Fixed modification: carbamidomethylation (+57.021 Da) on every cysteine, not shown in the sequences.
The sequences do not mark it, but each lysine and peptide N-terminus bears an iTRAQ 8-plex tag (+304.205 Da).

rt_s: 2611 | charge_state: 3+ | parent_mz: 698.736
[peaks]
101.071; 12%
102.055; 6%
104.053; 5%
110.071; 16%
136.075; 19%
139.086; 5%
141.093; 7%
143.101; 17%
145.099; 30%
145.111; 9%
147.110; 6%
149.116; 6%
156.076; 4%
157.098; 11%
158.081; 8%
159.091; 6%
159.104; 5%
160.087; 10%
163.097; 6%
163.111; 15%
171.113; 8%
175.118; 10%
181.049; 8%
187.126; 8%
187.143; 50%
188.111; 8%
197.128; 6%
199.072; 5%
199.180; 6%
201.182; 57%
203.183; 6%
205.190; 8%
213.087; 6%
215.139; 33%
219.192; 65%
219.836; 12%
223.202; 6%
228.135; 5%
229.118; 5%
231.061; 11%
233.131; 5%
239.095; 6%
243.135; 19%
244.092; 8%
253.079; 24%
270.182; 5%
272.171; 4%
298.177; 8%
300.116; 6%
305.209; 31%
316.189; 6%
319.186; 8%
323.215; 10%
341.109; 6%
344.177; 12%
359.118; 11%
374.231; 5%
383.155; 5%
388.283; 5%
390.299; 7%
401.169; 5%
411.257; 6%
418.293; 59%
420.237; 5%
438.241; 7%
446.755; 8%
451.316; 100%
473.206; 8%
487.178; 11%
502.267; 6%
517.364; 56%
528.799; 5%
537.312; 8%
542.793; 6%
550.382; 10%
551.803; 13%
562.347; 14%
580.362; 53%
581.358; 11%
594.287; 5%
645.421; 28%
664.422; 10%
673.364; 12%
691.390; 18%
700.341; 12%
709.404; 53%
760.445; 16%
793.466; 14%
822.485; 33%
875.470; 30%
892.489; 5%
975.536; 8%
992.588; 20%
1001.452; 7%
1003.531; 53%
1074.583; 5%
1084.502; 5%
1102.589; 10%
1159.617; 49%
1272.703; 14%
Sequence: LVQDDQVGLLEEK, very high
Calculated mass: 2093.1830 Da
Matched intensity: 49%
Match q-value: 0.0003
Protein match: RNA cytidine acetyltransferase (C7M84_020409, A0A3R7PWK3)
Protein positions: 670-682
Measured neutral mass: 2093.186 Da
Annotation:
451.316: y1
418.293: b1
517.364: b2
1003.531: b6
580.362: y2
709.404: y3
1159.617: b8
822.485: y4
305.209: cleaved tag
875.470: b5
645.421: b3
992.588: y6
691.390: y3-H2O
760.445: b4
562.347: y2-H2O
1272.703: b9
101.071: imm(Q)
231.061: int DD
359.118: int QDD
157.098: int VG
487.178: int QDDQ
1102.589: b7
244.092: int QD
171.113: int GL
975.536: a6
390.299: a1
102.055: imm(E)
228.135: int VQ
270.182: int VGL

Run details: The specimen is from Penaeus vannamei. Sample conditions: material: hepatopancreas; treatment: white spot syndrome virus infection; time: 12 h post infection. Digestion was done with trypsin. The measurements were made on Q Exactive HF.